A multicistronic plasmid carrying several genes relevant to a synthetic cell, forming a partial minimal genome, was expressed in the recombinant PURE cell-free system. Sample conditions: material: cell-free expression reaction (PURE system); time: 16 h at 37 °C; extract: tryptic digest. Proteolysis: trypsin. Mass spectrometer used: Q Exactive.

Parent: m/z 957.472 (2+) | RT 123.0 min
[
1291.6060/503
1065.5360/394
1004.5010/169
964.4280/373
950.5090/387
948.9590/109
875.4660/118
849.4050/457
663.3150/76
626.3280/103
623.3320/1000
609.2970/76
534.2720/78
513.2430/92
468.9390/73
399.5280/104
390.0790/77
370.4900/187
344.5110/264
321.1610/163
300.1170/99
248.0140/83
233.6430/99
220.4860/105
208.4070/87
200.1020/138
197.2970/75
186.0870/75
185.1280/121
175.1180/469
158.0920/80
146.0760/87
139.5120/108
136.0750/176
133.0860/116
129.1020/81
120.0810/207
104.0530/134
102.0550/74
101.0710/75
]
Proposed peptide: unknown